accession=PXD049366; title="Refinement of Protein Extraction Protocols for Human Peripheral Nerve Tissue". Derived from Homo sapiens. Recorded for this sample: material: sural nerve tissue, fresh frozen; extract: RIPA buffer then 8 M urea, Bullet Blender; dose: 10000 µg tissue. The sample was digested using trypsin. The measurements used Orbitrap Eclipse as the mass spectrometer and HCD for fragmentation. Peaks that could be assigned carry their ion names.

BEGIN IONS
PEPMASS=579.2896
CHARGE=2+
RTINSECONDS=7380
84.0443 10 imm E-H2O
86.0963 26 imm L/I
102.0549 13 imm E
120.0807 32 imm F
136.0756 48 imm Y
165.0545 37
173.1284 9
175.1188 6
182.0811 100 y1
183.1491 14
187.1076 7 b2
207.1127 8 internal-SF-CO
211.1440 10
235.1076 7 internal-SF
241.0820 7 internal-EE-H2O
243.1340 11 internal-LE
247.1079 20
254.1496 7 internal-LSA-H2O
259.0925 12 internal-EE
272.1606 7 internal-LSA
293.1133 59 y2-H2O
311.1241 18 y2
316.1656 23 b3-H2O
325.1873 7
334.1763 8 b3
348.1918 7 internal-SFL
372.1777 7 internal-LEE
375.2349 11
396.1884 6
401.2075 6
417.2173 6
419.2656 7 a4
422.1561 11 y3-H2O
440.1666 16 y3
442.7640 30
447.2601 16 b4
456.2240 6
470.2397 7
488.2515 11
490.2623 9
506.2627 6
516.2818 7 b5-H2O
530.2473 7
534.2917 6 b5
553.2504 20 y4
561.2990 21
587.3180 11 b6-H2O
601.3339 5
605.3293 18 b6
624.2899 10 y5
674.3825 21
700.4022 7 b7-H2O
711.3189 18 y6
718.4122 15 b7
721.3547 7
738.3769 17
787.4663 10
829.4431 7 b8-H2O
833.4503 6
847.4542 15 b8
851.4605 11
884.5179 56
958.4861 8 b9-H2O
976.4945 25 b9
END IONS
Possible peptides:
1. VSFLSALEEY [confident, 99%]
Molecular formula: C54H80N10O18; Monoisotopic mass: 1156.5652 Da; Mass error: -0.5 ppm; Intensity explained: 64%; Protein: Apolipoprotein A-I (APOA1, P02647); Order not fixed by the main ion series: V1-S2